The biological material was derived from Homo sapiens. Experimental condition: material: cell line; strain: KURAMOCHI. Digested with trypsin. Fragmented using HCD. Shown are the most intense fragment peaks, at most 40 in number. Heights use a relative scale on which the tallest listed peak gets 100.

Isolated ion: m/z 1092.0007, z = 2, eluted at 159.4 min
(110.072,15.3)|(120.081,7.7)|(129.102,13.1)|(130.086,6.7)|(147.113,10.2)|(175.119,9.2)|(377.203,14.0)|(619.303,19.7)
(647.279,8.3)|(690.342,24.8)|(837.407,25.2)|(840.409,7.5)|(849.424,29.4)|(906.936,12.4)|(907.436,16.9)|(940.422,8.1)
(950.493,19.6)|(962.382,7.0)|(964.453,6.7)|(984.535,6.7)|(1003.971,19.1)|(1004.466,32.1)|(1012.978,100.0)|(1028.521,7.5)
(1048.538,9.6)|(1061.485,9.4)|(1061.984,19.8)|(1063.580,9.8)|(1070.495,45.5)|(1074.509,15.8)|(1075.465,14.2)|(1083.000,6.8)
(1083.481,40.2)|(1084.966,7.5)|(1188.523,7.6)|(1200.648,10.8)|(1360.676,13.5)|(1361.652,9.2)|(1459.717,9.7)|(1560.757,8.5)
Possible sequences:
1. [Carbamyl]-DPDDHTVC[Carbamidomethyl]HLLFANQTEK: confident
Modified residues: carbamylation on the N-terminus and carbamidomethylation on C8
Mass error: +5.5 ppm
Explained intensity: 68%
Source protein: NADH-cytochrome b5 reductase 3 (CYB5R3, P00387)
Protein positions: 197-214
Neutral mass: 2181.987 Da
Stretches of unproven order: H5-V7, N14-Q15, T16-E17
Fragment annotation: 147.113 (y1) | 377.203 (y3) | 619.303 (y5) | 690.342 (y6) | 837.407 (y7) | 950.493 (y8) | 1063.580 (y9) | 1200.648 (y10) | 1360.676 (y11) | 849.424 (y14(2+)) | 906.936 (y15(2+)) | 964.453 (y16(2+)) | 1012.978 (y17(2+)) | 129.102 (y1-H2O) | 130.086 (y1-NH3) | 1003.971 (y17-H2O(2+)) | 1004.466 (y17-NH3(2+)) | 1083.000 (parent-H2O(2+)) | 1083.481 (parent-NH3(2+)) | 110.072 (immonium H) | 120.081 (immonium F) | 907.436 (y15(2+)+i)